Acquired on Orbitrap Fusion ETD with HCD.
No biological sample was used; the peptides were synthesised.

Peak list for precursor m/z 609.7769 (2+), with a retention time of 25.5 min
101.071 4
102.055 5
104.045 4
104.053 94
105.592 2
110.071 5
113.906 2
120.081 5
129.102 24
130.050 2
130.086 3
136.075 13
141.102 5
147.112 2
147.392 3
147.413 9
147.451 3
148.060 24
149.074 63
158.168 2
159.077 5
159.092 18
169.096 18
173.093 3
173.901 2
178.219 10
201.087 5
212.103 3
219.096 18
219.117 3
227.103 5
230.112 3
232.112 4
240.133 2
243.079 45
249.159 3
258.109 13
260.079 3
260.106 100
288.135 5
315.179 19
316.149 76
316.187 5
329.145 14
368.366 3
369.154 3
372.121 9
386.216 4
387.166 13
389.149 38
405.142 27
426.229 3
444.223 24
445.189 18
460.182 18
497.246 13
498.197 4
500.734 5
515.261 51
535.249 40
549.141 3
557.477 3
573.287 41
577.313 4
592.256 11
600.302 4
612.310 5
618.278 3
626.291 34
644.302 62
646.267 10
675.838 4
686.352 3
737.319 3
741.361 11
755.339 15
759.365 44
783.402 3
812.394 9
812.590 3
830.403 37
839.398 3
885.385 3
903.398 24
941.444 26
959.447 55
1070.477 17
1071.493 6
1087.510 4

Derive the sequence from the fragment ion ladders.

The precursor is at m/z 609.7769, its charge is 2+, and its neutral mass is 1217.539 Da.

Reading from the C-terminal end, the y series starts at water plus a proton (19.018):
y1 148.060: +129.042 = E
y2 219.096: +71.036 = A
y3 316.149: +97.053 = P
y4 445.189: +129.040 = E
y5 573.287: +128.098 = K
y6 759.365: +186.078 = W
y7 830.403: +71.038 = A
y8 959.447: +129.044 = E
y9 1087.510: +128.063 = Q
From the last y ion to the intact peptide (MH+): 131.04 = M

b ladder, read from the N-terminal end, beginning with a proton (1.007):
b2 260.106: +259.099 = maybe C(+57.02) + V, or M + Q; order not shown
b3 389.149: +129.043 = E
b4 460.182: +71.033 = A
b5 646.267: +186.085 = W
b7 903.398: +257.131 = maybe A + W, or E + K, or R + T; order not shown
b9 1071.493: +168.095 = maybe A + P; order not shown
(MH+ - H2O) less the final b ion: 129.04 = E

Peptide: MQEAWKEPAE | calculated mass: 1217.539 Da.

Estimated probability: 0.99
Marked peaks:
101.071  immonium Q
102.055  immonium E
104.053  immonium M
130.050  y1-H2O
141.102  int PA-CO
148.060  y1
159.092  immonium W
169.096  int PA
201.087  y2-H2O
219.096  y2
227.103  int EP
230.112  int QE-CO
232.112  a2
243.079  b2-NH3
258.109  int QE
260.106  b2
315.179  int WK
316.149  y3
316.187  int WK M+1
329.145  int QEA
369.154  int EAW-H2O
372.121  b3-NH3
386.216  int AWK
387.166  int EAW
389.149  b3
426.229  int KEPA
444.223  int WKE
445.189  y4
460.182  b4
500.734  b8^2+
515.261  int EAWK
535.249  y9-H2O^2+
573.287  y5
618.278  a5
646.267  b5
741.361  y6-H2O
759.365  y6
812.394  y7-H2O
830.403  y7
885.385  b7-H2O
903.398  b7
941.444  y8-H2O
959.447  y8
1070.477  y9-NH3
1071.493  b9
1087.510  y9